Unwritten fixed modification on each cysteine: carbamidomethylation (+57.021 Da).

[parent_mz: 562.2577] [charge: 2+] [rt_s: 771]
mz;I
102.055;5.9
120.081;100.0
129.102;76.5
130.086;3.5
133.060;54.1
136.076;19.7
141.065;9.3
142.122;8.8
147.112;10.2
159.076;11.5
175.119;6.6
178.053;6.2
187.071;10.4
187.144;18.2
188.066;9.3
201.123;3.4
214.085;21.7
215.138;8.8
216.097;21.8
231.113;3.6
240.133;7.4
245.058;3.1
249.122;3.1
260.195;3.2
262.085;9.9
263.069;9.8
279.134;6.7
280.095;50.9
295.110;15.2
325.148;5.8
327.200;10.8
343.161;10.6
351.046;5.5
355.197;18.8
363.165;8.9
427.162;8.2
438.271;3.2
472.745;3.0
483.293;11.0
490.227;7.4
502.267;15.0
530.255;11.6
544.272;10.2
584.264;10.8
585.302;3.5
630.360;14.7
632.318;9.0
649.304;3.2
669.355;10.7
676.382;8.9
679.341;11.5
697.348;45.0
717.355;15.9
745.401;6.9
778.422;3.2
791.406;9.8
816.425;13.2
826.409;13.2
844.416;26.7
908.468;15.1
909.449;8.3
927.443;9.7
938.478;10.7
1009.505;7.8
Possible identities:
  [Formyl]-GEKPSGLFM[Oxidation]N - 30%
  GEK[Formyl]PSGLFM[Oxidation]N - 10%
Neutral mass: 1122.501 Da
Interpreted peaks for the first candidate: 102.06 = E immonium | 120.08 = F immonium | 133.06 = y(1) | 187.07 = a(2) | 216.10 = y(2)-CH4SO | 262.09 = y(2)-H2O | 263.07 = y(2)-NH3 | 280.10 = y(2) | 295.11 = internal FM[Oxidation] | 325.15 = b(3)-H2O | 343.16 = b(3) | 355.20 = internal EKP | 363.17 = y(3)-CH4SO | 427.16 = y(3) | 502.27 = internal PSGLF | 530.26 = prec-CH4SO^2 | 584.26 = b(6) | 649.30 = internal PSGLFM[Oxidation] | 669.36 = a(7) | 679.34 = b(7)-H2O | 697.35 = b(7) | 717.36 = y(7)-CH4SO | 816.43 = a(8) | 826.41 = b(8)-H2O | 844.42 = b(8) | 909.45 = y(8)

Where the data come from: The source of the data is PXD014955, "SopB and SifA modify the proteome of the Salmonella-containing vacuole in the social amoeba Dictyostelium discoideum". Organisms in this study: Dictyostelium discoideum and Salmonella enterica subsp. enterica serovar Typhimurium str. 14028S. Cleaved with trypsin. Recorded with HCD fragmentation (instrument: Q Exactive).